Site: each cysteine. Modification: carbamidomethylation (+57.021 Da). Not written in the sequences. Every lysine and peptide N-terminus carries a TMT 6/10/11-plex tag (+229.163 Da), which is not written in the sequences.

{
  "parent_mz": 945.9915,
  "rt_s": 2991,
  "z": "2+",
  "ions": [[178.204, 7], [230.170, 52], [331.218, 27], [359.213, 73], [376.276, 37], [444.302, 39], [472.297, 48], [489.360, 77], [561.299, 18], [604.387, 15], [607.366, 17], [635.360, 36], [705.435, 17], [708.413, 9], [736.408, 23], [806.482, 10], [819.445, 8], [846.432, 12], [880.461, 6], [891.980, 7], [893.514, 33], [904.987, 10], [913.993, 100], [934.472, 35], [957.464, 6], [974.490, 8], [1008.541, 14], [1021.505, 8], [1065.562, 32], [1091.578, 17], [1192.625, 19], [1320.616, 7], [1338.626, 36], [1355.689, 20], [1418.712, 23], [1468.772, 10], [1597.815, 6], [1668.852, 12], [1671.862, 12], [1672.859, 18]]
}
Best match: EIYTM[Oxidation]DSTTDIK [0.99]
Calculated mass: 1889.9698 Da
Error: -0.7 ppm
Bond coverage: 11 of 11
Taxon: Mus musculus
Precursor neutral mass: 1889.968 Da
Residues the ladder does not order: none
Explained peaks: precursor-CH4SO^2 at 913.993; y2 at 489.360; b1 at 359.213; cleaved tag at 230.170; b2 at 472.297; a2 at 444.302; y1 at 376.276; b10-CH4SO at 1338.626; b3 at 635.360; b6-CH4SO at 934.472; y6 at 893.514; a1 at 331.218; b4 at 736.408; y10-CH4SO at 1355.689; y9-CH4SO at 1192.625; a3 at 607.366; y4 at 705.435; y8-CH4SO at 1091.578; y3 at 604.387; y7 at 1008.541; y5 at 806.482; y11-CH4SO at 1468.772; a4 at 708.413; b7-CH4SO at 1021.505; b5-CH4SO at 819.445

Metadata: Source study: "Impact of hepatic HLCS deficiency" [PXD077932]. The biological source of the sample is Mus musculus. Study of how liver-specific loss of the biotin ligase Hlcs, which removes all biotin-dependent carboxylation, changes the liver proteome. Livers of 24 h fasted Hlcs floxed mice injected with eGFP (control) or iCre virus were pooled in one TMT 10-plex set and fractionated into 24 fractions. Sample details: run type: fraction series; material: liver; genotype: Hlcs floxed; time: 24 h fasted; tmt mix: eGFP-injected control and iCre-injected Hlcs liver knockout; fraction: 17. The peptides result from digestion with trypsin. MS instrument: Orbitrap Fusion Lumos | fragmentation: HCD.